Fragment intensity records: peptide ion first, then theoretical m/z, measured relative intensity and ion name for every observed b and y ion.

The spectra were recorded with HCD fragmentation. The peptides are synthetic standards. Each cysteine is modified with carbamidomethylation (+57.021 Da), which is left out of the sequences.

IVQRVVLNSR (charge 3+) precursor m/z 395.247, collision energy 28
[
175.119   300 (y1)
213.160   600 (b2)
249.163   200 (b4++)
262.151   100 (y2)
298.698   200 (b5++)
376.194   700 (y3)
422.262   500 (y7++)
486.291   10000 (y8++)
489.278   1100 (y4)
497.319   200 (b4)
535.825   9600 (y9++)
588.346   500 (y5)
596.388   400 (b5)
687.415   400 (y6)
695.456   200 (b6)
]

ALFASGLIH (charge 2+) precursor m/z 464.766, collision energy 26
[
156.077   1600 (y1)
185.128   4099 (b2)
269.161   800 (y2)
332.197   1801 (b3)
372.706   2600 (y7++)
382.245   100 (y3)
403.234   400 (b4)
429.248   300 (y8++)
439.266   1100 (y4)
490.266   100 (b5)
526.298   5098 (y5)
597.336   5298 (y6)
744.404   10000 (y7)
]

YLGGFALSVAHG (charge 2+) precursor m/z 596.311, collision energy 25
[
213.098   500 (y2)
277.155   5000 (b2)
284.135   400 (y3)
334.176   800 (b3)
383.204   300 (y4)
391.198   500 (b4)
458.238   200 (y10++)
470.236   1500 (y5)
514.780   600 (y11++)
538.266   700 (b5)
558.795   100 (b11++)
583.320   1400 (y6)
609.303   500 (b6)
654.357   2300 (y7)
722.387   300 (b7)
801.425   800 (y8)
858.447   900 (y9)
915.468   10000 (y10)
1028.552   600 (y11)
]